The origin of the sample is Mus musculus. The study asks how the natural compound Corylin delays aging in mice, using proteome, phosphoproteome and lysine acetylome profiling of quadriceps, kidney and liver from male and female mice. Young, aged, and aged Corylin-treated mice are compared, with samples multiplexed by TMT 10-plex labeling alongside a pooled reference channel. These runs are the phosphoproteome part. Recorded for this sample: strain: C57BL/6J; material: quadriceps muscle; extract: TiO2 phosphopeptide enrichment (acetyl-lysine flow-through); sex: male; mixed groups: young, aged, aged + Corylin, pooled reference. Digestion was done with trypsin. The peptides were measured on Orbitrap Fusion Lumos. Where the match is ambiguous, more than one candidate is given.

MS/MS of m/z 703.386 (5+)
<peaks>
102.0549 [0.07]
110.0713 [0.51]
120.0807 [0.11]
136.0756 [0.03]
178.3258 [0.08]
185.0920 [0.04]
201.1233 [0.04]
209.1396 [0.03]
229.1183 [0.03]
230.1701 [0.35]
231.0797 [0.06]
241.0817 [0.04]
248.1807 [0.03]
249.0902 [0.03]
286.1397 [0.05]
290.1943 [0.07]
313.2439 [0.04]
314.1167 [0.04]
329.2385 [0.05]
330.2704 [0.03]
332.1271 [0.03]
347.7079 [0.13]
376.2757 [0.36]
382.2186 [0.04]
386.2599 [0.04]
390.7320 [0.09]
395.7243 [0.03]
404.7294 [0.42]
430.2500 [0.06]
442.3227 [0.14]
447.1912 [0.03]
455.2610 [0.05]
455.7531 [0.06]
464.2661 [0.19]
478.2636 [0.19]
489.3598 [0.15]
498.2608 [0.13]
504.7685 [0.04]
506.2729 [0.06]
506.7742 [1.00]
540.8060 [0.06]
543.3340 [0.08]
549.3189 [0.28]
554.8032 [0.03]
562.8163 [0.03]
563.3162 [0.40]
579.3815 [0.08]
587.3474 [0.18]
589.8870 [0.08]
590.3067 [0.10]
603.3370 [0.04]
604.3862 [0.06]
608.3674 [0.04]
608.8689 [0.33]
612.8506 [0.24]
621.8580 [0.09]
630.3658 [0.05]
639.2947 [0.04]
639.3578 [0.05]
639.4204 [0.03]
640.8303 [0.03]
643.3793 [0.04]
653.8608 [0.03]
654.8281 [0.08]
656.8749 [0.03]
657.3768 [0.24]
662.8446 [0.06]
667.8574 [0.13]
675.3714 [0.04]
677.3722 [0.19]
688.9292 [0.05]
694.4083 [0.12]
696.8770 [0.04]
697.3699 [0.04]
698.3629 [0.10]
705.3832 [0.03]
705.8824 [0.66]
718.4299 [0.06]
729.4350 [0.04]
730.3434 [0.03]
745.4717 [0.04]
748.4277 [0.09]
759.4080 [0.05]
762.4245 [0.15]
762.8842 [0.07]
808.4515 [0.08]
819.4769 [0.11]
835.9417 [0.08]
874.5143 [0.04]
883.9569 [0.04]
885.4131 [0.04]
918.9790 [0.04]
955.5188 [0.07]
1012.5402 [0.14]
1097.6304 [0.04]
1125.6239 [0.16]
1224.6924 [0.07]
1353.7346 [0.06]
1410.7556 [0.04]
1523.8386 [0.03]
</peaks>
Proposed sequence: [TMT6plex]-AELSEGK[TMT6plex]C[Trioxidation]AELEEELK[TMT6plex]TVTNNLK[TMT6plex] (confidence 0.40)
Measured neutral mass: 3511.894 Da
Annotated peaks: 102.0549 -> imm(E), 230.1701 -> cleaved tag, 376.2757 -> y1+, 430.2500 -> b2+, 489.3598 -> y2+, 543.3340 -> b3+, 587.3474 -> b7++, 630.3658 -> b4+, 662.8446 -> b8++, 698.3629 -> b9++, 759.4080 -> b5+, 762.8842 -> b10++